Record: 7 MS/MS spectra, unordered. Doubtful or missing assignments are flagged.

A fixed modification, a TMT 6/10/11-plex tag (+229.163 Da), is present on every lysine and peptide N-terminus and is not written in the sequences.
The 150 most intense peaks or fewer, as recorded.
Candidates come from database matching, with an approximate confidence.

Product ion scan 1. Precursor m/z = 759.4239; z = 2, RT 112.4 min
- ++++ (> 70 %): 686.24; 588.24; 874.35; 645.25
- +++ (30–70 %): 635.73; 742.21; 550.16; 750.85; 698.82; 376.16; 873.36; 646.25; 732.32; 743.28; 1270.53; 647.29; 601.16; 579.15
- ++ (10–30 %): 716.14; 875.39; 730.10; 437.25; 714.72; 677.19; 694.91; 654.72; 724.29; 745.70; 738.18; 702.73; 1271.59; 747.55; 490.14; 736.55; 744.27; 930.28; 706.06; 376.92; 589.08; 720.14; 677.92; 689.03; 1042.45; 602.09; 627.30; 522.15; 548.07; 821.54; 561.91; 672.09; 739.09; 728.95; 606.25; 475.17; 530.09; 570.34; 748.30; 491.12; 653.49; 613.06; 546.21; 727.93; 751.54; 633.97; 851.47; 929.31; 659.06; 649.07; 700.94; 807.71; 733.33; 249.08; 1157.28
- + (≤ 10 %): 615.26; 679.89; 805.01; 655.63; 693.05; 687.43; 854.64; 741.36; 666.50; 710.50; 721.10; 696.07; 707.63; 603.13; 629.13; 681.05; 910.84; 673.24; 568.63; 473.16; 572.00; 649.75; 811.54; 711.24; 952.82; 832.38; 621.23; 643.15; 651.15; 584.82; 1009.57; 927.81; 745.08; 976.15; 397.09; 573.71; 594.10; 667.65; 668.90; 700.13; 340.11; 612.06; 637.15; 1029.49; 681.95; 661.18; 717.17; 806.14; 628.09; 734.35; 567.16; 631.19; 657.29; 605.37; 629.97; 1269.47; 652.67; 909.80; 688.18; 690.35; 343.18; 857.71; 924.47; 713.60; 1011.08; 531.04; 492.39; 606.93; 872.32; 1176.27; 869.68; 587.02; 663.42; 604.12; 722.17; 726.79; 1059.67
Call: LFVGNLPADITE, probability 0.99
Peak identities:
249.08  y2
548.07  y5
645.25  y6
872.32  y8
929.31  y9
343.18  b1
490.14  b2
873.36  b6
1269.47  b10
742.21  b5-18
732.32  a5
743.28  b5-18+i

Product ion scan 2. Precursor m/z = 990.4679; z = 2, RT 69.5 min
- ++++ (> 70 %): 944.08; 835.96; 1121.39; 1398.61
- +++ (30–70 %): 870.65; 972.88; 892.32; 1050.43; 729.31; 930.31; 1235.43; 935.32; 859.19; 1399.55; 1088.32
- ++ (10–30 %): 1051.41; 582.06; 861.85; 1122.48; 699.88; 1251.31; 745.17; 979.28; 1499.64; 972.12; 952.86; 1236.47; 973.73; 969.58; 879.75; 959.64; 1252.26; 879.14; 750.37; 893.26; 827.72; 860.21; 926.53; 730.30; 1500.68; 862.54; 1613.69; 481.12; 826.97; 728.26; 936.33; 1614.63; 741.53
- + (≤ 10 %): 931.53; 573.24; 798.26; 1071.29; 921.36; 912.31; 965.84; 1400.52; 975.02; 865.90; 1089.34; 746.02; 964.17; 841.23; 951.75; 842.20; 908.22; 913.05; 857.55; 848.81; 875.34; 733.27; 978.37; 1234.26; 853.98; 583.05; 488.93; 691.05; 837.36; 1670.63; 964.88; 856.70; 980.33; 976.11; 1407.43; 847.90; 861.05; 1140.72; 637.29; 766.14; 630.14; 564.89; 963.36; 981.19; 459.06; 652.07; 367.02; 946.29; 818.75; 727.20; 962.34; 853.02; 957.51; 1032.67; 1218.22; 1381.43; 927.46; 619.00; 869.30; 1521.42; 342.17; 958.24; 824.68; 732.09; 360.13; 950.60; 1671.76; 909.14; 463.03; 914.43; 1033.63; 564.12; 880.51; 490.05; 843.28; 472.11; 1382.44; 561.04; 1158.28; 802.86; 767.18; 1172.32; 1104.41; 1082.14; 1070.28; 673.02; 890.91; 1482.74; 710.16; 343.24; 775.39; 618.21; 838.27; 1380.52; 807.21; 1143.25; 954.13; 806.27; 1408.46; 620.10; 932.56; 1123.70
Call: TQNGVYSAANYTNGSFG, probability 0.99
Peak identities:
367.02  y4
481.12  y5
582.06  y6
745.17  y7
859.19  y8
930.31  y9
1088.32  y11
1251.31  y12
1407.43  y14
459.06  b2
573.24  b3
630.14  b4
729.31  b5
892.32  b6
979.28  b7
1050.43  b8
1121.39  b9
1235.43  b10
1398.61  b11
1499.64  b12
1613.69  b13
1670.63  b14
463.03  y5-18
564.12  y6-18
727.20  y7-18
728.26  y7-17
841.23  y8-18
912.31  y9-18
1070.28  y11-18
1071.29  y11-17
875.34  b6-17
962.34  b7-17
1104.41  b9-17
1380.52  b11-18
1381.43  b11-17
583.05  y6+i
730.30  b5+i
746.02  y7+i
860.21  y8+i
893.26  b6+i
980.33  b7+i
1051.41  b8+i
1089.34  y11+i
1122.48  b9+i
1236.47  b10+i
1252.26  y12+i
1382.44  b11-17+i
1399.55  b11+i
1408.46  y14+i
1500.68  b12+i
1614.63  b13+i
1671.76  b14+i

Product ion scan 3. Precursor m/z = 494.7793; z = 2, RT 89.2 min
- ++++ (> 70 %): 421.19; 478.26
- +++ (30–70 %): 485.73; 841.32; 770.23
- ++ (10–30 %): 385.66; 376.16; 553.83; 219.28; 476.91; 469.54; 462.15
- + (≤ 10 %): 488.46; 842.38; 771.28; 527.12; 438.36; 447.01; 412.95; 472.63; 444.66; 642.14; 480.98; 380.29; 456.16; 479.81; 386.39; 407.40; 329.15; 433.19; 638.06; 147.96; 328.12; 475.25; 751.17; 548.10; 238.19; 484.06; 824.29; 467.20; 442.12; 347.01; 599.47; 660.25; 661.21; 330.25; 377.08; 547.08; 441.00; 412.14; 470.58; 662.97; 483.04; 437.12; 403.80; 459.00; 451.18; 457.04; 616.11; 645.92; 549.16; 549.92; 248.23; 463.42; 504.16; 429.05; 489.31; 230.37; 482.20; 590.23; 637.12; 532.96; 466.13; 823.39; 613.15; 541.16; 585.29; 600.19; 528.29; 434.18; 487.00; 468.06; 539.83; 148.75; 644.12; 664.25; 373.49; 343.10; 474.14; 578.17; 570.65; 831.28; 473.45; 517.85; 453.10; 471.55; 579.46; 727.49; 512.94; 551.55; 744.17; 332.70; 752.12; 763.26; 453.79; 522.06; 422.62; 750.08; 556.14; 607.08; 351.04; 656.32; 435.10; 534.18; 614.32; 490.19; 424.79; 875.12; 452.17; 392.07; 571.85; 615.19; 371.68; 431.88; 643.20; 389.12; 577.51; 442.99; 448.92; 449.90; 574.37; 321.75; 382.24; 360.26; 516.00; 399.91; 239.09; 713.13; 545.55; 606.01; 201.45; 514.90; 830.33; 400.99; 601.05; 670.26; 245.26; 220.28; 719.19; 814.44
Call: LLADQAE, probability 0.98
Peak identities:
147.96  y1
347.01  y3
462.15  y4
343.10  b1
456.16  b2
527.12  b3
770.23  b5
841.32  b6
823.39  b6-18
824.29  b6-17
485.73  precursor-18^2
528.29  b3+i
771.28  b5+i
842.38  b6+i

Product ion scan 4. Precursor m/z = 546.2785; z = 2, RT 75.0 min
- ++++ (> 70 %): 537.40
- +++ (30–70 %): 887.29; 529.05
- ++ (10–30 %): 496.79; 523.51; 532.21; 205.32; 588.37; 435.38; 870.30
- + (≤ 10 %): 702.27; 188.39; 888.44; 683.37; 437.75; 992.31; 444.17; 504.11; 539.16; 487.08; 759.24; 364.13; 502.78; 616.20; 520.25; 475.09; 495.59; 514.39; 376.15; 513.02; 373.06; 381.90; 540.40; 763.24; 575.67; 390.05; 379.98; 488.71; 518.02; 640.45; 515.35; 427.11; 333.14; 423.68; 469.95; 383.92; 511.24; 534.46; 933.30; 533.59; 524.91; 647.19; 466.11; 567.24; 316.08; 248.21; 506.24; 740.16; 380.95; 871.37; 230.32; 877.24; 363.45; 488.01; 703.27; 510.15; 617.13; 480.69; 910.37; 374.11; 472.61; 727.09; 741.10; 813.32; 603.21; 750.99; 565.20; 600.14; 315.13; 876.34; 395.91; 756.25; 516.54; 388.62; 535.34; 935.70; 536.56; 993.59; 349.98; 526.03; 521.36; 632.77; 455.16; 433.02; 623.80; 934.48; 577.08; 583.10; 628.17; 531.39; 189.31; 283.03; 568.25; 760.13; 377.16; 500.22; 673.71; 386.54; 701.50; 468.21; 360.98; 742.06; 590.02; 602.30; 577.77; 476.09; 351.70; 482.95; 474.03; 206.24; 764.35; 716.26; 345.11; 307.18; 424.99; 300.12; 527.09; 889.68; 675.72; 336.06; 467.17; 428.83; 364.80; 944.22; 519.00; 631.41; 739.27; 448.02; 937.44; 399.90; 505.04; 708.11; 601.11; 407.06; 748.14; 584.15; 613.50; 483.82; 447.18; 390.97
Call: MNINGQW, probability 0.95
Peak identities:
390.05  y3
504.11  y4
475.09  b2
588.37  b3
702.27  b4
759.24  b5
887.29  b6
373.06  y3-17
487.08  y4-17
870.30  b6-17
537.40  precursor-18^2
390.97  y3+i
476.09  b2+i
488.01  y4-17+i
505.04  y4+i
703.27  b4+i
760.13  b5+i
871.37  b6-17+i
888.44  b6+i

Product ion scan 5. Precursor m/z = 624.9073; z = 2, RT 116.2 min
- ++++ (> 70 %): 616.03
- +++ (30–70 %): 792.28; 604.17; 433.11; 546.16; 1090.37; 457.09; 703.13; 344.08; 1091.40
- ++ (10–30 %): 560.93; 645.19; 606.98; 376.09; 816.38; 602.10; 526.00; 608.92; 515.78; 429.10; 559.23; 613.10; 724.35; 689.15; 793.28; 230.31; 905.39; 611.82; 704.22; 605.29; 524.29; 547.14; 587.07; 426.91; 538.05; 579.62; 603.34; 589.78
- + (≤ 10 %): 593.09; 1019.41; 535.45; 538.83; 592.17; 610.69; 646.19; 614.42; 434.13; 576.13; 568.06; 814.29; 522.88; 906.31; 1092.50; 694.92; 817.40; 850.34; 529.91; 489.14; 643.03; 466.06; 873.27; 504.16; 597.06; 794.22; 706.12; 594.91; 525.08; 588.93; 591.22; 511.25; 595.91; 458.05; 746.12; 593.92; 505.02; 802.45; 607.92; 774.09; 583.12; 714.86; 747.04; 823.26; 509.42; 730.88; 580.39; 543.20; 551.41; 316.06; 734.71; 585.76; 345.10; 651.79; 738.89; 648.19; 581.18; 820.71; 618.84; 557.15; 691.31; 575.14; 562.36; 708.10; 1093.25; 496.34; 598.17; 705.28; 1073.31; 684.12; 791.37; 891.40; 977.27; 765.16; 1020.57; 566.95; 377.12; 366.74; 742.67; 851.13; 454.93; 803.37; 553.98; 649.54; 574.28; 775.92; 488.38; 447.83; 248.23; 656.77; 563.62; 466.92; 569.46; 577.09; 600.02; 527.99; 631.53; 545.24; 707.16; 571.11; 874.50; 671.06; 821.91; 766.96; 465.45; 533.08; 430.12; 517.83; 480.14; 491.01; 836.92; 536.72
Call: NIFVIGK, probability 0.98
Peak identities:
376.09  y1
433.11  y2
546.16  y3
645.19  y4
792.28  y5
905.39  y6
344.08  b1
457.09  b2
604.17  b3
703.13  b4
816.38  b5
873.27  b6
587.07  b3-17
316.06  a1
429.10  a2
616.03  precursor-18^2
377.12  y1+i
434.13  y2+i
458.05  b2+i
547.14  y3+i
605.29  b3+i
646.19  y4+i
704.22  b4+i
793.28  y5+i
817.40  b5+i
906.31  y6+i

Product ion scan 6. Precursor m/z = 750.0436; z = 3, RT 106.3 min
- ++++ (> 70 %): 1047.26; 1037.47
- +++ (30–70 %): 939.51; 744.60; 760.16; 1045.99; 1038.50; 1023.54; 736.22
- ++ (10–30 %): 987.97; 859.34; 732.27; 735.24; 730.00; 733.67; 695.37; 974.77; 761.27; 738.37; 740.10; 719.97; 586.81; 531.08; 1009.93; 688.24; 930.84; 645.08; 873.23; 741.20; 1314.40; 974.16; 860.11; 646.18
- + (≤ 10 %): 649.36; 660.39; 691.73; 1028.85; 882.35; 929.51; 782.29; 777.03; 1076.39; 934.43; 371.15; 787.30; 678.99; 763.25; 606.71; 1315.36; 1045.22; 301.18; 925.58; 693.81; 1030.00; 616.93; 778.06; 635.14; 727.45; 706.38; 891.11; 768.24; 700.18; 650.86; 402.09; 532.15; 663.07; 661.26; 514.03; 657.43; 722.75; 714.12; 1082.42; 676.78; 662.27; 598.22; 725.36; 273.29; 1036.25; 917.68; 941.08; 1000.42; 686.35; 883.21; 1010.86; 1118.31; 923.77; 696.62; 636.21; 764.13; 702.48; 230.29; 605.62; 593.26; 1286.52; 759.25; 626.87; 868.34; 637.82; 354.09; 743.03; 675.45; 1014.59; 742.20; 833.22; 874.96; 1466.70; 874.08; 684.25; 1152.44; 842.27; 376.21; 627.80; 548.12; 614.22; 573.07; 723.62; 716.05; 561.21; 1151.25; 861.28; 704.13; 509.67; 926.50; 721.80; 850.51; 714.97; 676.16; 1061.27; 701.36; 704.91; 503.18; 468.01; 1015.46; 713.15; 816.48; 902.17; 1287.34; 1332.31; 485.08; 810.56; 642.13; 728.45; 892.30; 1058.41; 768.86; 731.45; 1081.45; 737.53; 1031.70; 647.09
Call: unidentified

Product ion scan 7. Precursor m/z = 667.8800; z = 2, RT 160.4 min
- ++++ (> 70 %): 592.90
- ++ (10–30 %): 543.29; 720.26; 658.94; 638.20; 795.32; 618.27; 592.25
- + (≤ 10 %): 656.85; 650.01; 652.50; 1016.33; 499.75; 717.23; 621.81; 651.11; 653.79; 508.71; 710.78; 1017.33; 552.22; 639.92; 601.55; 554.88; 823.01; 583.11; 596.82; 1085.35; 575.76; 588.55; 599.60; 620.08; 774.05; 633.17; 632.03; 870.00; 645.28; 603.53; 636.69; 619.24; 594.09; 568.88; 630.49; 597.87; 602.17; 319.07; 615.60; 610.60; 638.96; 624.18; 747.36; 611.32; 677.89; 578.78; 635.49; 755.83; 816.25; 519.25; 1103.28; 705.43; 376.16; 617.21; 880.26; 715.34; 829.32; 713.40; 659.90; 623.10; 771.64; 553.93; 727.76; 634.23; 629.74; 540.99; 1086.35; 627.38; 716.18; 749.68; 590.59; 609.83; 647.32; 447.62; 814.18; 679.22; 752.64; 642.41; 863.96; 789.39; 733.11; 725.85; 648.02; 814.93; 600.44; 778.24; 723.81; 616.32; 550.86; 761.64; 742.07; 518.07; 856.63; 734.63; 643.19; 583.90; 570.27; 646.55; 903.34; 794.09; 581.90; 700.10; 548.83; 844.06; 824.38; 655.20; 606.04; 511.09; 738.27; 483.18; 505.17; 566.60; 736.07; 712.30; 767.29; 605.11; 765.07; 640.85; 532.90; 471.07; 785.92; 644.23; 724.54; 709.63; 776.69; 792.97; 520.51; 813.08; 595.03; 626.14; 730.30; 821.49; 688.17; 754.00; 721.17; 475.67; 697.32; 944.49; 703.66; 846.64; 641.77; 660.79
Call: GIAFPTSISVN, probability 0.55
Peak identities:
319.07  y3
519.25  y5
717.23  y7
618.27  b4
715.34  b5
816.25  b6
1016.33  b8
602.17  y6-18
658.94  precursor-18^2
619.24  b4+i
1017.33  b8+i

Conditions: Species: Homo sapiens. Recorded for this sample: strain: WM3918; material: melanoma cells; genotype: CRKL overexpression; extract: anti-V5 immunoprecipitation; multiplexed groups: V5-tagged CRKL bait (6 replicates) and untagged CRKL control (5 replicates). The enzyme used for digestion was trypsin. Recorded with CID fragmentation (instrument: Orbitrap Fusion Lumos). Fragment tolerance: 0.5 m/z.